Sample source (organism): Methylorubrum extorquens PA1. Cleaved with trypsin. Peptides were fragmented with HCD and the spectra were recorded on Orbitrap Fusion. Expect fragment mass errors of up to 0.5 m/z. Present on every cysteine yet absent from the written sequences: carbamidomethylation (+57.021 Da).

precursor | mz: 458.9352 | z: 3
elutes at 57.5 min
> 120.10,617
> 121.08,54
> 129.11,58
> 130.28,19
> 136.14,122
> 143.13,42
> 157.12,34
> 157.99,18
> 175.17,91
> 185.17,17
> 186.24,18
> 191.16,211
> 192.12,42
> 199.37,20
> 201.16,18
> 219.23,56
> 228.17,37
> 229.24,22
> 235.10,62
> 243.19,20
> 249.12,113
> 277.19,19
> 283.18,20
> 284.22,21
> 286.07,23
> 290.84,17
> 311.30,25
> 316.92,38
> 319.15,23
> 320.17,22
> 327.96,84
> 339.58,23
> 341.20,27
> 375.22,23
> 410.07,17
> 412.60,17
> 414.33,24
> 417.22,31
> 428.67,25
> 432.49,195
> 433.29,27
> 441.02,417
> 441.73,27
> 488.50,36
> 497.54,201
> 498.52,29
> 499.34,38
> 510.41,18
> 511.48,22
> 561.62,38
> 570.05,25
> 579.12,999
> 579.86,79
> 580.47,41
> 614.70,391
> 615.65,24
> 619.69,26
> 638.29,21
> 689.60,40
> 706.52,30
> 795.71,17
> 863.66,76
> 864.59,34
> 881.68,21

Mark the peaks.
{"y1": 175.17, "y5^2": 327.96, "y7^2": 441.02, "y8^2": 497.54, "y9^2": 579.12, "y10^2": 614.70, "b2": 219.23, "y1-H2O": 157.12, "a2": 191.16, "immonium F": 120.10, "immonium Y": 136.14}

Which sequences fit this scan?
FAYIPERPILR
Match confidence: 0.99
Also possible: none found